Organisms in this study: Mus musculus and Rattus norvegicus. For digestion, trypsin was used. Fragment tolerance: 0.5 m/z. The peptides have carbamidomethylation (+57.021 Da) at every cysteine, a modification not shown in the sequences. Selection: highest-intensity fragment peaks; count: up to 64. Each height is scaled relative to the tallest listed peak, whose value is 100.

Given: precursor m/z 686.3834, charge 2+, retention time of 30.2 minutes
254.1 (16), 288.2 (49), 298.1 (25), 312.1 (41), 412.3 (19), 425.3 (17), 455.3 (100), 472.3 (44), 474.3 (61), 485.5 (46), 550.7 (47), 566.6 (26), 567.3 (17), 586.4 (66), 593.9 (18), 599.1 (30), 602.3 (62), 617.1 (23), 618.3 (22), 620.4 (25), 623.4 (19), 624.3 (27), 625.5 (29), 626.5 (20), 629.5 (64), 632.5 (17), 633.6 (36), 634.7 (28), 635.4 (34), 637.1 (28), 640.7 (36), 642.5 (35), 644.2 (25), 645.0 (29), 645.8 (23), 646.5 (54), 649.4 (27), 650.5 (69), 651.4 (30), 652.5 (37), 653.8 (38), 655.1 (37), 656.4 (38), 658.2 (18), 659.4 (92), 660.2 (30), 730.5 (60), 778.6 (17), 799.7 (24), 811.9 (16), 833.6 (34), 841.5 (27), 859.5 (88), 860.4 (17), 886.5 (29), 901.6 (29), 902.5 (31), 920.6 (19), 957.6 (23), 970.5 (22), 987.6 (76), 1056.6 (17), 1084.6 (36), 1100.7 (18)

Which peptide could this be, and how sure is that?
LSALQEQKGELR, 0.99

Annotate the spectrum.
[(254.1, "b3-H2O"), (288.2, "y2"), (474.3, "y4"), (586.4, "y10 2+"), (602.3, "y5"), (624.3, "b6-H2O"), (642.5, "b6"), (730.5, "y6"), (841.5, "y7-H2O"), (859.5, "y7"), (860.4, "y7 13C"), (970.5, "y8-NH3"), (987.6, "y8"), (1056.6, "a10"), (1084.6, "b10"), (1100.7, "y9")]

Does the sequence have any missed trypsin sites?
Yes, 1; the enzyme did not cut after K8.

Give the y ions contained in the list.
y2, y4, y5, y6, y7, y8, y9 and y10.

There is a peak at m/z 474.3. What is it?
The peak at m/z 474.3 comes from y4, that is, the last 4 residues (GELR), charge 1+.

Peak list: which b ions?
b6 and b10.